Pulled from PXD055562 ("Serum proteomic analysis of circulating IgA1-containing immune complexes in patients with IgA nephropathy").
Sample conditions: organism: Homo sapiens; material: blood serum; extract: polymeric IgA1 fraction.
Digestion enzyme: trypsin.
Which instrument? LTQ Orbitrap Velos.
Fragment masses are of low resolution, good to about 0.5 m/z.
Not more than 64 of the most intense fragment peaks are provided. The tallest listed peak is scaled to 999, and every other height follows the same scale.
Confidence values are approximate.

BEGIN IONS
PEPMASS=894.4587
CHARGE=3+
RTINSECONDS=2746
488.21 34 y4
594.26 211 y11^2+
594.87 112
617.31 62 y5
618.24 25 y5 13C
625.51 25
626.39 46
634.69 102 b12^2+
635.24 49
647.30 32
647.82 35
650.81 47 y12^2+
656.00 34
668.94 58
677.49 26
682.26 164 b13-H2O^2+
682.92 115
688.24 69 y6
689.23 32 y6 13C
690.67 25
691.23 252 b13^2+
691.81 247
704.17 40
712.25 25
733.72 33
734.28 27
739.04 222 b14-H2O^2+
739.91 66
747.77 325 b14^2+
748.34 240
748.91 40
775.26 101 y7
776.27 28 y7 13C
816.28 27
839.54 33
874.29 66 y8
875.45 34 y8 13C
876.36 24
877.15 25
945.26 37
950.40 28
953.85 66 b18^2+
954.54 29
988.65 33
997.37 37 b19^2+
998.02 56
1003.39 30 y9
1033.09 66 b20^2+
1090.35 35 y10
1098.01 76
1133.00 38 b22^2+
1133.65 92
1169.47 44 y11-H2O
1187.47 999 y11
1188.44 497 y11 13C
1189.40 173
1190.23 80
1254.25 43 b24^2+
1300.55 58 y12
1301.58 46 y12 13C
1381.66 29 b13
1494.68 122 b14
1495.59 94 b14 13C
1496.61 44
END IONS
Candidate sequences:
  IAMHVAASNPEFLLPSEVSAEAIER (0.99)
Modifications: none
Elemental formula: C118H189N31O38S
Theoretical neutral mass: 2680.3531 Da
Precursor mass error: +0.5 ppm
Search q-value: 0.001
Measured neutral mass: 2680.354 Da
Residues whose order the peaks leave open: I1-F12, I23-E24